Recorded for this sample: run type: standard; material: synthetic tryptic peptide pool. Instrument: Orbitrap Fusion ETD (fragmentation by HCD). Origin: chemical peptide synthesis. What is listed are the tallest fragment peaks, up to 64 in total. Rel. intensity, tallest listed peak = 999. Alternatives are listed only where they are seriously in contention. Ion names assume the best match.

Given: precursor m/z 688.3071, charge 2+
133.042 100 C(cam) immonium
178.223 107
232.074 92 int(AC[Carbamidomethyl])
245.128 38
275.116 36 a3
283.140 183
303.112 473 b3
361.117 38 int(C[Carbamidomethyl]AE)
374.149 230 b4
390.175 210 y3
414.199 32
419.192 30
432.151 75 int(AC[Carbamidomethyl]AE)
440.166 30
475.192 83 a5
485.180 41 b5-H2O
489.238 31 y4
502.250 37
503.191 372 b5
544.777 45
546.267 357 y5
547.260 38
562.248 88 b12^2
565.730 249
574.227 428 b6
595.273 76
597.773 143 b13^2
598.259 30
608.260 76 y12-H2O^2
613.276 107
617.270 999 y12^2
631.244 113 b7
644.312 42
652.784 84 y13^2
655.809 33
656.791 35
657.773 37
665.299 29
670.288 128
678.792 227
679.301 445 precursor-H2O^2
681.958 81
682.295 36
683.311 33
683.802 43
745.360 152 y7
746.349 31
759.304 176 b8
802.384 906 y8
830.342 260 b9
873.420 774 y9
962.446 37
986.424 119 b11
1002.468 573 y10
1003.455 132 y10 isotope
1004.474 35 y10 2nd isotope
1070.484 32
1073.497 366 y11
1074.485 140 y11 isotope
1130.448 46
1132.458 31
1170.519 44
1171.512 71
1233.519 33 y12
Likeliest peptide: AAC[Carbamidomethyl]AEAGQAGVHAY - confident, 99%
Modifications: carbamidomethylation on C3
Elemental formula: C57H86N18O20S
Precursor error: +0.7 ppm
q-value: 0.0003
Residues the ladder does not order: none